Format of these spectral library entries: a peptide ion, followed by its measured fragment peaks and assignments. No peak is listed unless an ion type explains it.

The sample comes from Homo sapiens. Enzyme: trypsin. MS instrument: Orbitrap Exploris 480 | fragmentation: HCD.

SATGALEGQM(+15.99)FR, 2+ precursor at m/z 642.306
120.081 8 <Imm-F>
131.082 48 <a2>
159.076 89 <b2>
173.092 8 <int AT>
175.119 15 <y1>
212.103 19 <int ATG-H2O>
230.113 48 <int ATG>
242.114 11 <b3-H2O>
243.134 9 <int LE>
260.125 16 <b3>
299.135 33 <b4-H2O>
301.150 5 <int ATGA>
317.148 8 <b4>
322.187 13 <y2>
370.173 39 <b5-H2O>
388.180 27 <b5>
448.717 6 <y7++>
469.224 10 <y3>
483.256 12 <b6-H2O>
501.264 5 <b6>
533.283 7 <y4-CH4SO>
554.270 10 <y10-H2O++>
590.305 58 <y5-CH4SO>
597.281 13 <y4>
654.302 92 <y5>
719.346 67 <y6-CH4SO>
765.335 5 <y6-H2O>
766.324 7 <y6-NH3>
783.344 100 <y6>
832.429 73 <y7-CH4SO>
878.406 6 <y7-H2O>
896.427 84 <y7>
903.468 20 <y8-CH4SO>
960.492 51 <y9-CH4SO>
967.471 28 <y8>
1024.485 47 <y9>
1125.531 16 <y10>
Estimated confidence: 0.99

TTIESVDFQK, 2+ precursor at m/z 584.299
120.081 17 <Imm-F>
129.102 24 <y1-H2O>
130.086 76 <y1-NH3>
147.113 22 <y1>
175.107 73 <a2>
185.092 36 <b2-H2O>
187.109 6 <int SV>
187.144 34 <int TI-CO>
197.129 11 <int TI-H2O>
203.103 67 <b2>
215.138 44 <int TI>
225.123 6 <int IE-H2O>
243.134 26 <int IE>
257.161 14 <y2-H2O>
258.145 21 <y2-NH3>
275.171 24 <y2>
276.135 10 <int FQ>
298.177 25 <b3-H2O>
302.135 16 <int SVD>
312.155 7 <int IES-H2O>
330.167 6 <int IES>
391.163 6 <int DFQ>
422.239 38 <y3>
537.261 30 <y4>
636.335 14 <y5>
706.331 11 <y6-NH3>
723.365 76 <y6>
834.400 30 <y7-H2O>
852.407 100 <y7>
965.497 65 <y8>
1066.535 6 <y9>
Estimated confidence: 0.99

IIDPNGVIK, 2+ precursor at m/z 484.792
129.103 6 <y1-H2O>
130.086 3 <y1-NH3>
147.113 12 <y1>
199.181 100 <a2>
201.123 4 <int ID-CO>
212.104 4 <int PN>
227.175 18 <b2>
229.119 3 <int ID>
260.196 10 <y2>
269.125 6 <int PNG>
271.141 3 <int NGV>
314.198 3 <y6++>
342.202 7 <b3>
359.261 3 <y3>
368.193 15 <int PNGV>
384.152 12 <int DPNG>
416.289 4 <y4>
481.280 8 <int PNGVI>
530.328 5 <y5>
610.360 3 <y6-NH3>
627.383 93 <y6>
742.410 54 <y7>
855.504 19 <y8>
Estimated confidence: 0.99

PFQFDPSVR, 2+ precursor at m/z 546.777
112.087 8 <Imm-R-NH3>
120.080 100 <Imm-F>
158.093 9 <y1-NH3>
175.118 31 <y1>
217.133 54 <a2>
245.127 21 <b2>
287.149 10 <y5++>
373.182 9 <b3>
458.271 95 <y4>
720.368 21 <y6>
848.420 32 <y7>
995.485 16 <y8>
Estimated confidence: 0.99

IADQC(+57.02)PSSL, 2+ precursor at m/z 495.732
132.102 100 <y1>
133.043 17 <Imm-C(cam)>
157.134 33 <a2>
185.129 41 <b2>
201.123 57 <y2-H2O>
219.133 64 <y2>
254.112 16 <int PSS-H2O>
272.125 9 <int PSS>
306.166 10 <y3>
315.131 26 <int ADQ>
327.111 15 <int C(+57.02)PS-H2O>
345.121 12 <int C(+57.02)PS>
385.209 13 <y4-H2O>
403.220 42 <y4>
404.127 29 <int DQC(+57.02)>
428.215 19 <b4>
475.162 24 <int ADQC(+57.02)>
588.247 32 <b5>
Estimated confidence: 0.99